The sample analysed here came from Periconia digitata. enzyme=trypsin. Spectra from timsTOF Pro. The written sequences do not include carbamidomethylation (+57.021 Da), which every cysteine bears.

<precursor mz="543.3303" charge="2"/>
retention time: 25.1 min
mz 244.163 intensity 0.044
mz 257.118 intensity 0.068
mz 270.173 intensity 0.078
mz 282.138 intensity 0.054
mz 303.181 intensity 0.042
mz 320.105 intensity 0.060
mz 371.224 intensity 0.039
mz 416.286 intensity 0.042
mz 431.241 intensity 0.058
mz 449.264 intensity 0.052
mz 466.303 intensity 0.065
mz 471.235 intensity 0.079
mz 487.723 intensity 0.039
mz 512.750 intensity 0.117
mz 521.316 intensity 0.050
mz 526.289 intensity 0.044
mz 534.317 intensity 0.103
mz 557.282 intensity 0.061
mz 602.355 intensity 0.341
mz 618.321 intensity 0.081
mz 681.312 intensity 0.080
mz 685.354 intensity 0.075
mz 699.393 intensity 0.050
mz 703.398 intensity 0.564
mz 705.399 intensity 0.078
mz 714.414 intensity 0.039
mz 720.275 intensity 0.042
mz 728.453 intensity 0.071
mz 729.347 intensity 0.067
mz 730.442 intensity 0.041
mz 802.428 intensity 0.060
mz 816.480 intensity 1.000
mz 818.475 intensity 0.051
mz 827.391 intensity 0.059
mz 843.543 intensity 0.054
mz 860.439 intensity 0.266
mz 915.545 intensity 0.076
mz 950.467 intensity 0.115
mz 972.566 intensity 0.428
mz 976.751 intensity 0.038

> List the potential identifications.
LGVITGEVAVK
Conf.: 99%

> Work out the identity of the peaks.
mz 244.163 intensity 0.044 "?"
mz 257.118 intensity 0.068 "?"
mz 270.173 intensity 0.078 "?"
mz 282.138 intensity 0.054 "?"
mz 303.181 intensity 0.042 "?"
mz 320.105 intensity 0.060 "?"
mz 371.224 intensity 0.039 "?"
mz 416.286 intensity 0.042 "y4"
mz 431.241 intensity 0.058 "?"
mz 449.264 intensity 0.052 "?"
mz 466.303 intensity 0.065 "b5-H2O"
mz 471.235 intensity 0.079 "?"
mz 487.723 intensity 0.039 "?"
mz 512.750 intensity 0.117 "?"
mz 521.316 intensity 0.050 "?"
mz 526.289 intensity 0.044 "?"
mz 534.317 intensity 0.103 "precursor-H2O^2"
mz 557.282 intensity 0.061 "?"
mz 602.355 intensity 0.341 "y6"
mz 618.321 intensity 0.081 "?"
mz 681.312 intensity 0.080 "?"
mz 685.354 intensity 0.075 "?"
mz 699.393 intensity 0.050 "?"
mz 703.398 intensity 0.564 "y7"
mz 705.399 intensity 0.078 "?"
mz 714.414 intensity 0.039 "?"
mz 720.275 intensity 0.042 "?"
mz 728.453 intensity 0.071 "?"
mz 729.347 intensity 0.067 "?"
mz 730.442 intensity 0.041 "?"
mz 802.428 intensity 0.060 "?"
mz 816.480 intensity 1.000 "y8"
mz 818.475 intensity 0.051 "?"
mz 827.391 intensity 0.059 "?"
mz 843.543 intensity 0.054 "?"
mz 860.439 intensity 0.266 "?"
mz 915.545 intensity 0.076 "y9"
mz 950.467 intensity 0.115 "?"
mz 972.566 intensity 0.428 "y10"
mz 976.751 intensity 0.038 "?"